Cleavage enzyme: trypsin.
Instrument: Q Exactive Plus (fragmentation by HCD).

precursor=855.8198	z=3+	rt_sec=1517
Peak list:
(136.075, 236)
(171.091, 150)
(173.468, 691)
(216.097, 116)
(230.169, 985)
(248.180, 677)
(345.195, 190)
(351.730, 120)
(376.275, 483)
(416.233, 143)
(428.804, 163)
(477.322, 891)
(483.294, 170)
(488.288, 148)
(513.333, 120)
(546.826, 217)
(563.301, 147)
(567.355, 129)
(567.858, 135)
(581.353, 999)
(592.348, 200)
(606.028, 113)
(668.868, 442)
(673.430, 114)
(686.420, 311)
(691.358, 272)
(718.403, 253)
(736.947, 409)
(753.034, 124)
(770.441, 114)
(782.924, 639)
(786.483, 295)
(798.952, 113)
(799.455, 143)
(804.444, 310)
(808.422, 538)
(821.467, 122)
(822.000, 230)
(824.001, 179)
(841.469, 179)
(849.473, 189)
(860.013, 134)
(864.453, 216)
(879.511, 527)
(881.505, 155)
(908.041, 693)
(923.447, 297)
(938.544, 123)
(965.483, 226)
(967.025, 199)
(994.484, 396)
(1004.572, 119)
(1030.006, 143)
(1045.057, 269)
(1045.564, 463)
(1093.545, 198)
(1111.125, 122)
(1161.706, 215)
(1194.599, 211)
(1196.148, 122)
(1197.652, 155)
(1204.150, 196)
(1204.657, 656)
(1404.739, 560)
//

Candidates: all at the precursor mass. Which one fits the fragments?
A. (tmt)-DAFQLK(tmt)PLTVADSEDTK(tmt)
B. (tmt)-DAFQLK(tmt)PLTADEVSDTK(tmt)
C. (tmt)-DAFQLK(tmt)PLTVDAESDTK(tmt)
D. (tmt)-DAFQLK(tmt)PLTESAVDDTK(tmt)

Answer: A, (tmt)-DAFQLK(tmt)PLTVADSEDTK(tmt). Matching the b and y ions to the spectrum gives 24 for A, 18 for B, 22 for C and 18 for D.

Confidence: confident
Annotation:
- 581.353: b6²⁺
- 230.169: cleaved tag
- 477.322: y2
- 1404.739: y11
- 808.422: y5
- 879.511: b12²⁺
- 376.275: y1
- 1045.564: b15²⁺ isotope
- 736.947: b9²⁺
- 994.484: y7
- 686.420: b8²⁺
- 804.444: b5
- 923.447: y6
- 786.483: b10²⁺
- 691.358: b4
- 1045.057: b15²⁺
- 822.000: b11²⁺
- 1161.706: b6
- 1194.599: y9
- 592.348: y3
- 1093.545: y8
- 345.195: b1
- 881.505: y12²⁺
- 563.301: b3
- 416.233: b2
- 1111.125: y16²⁺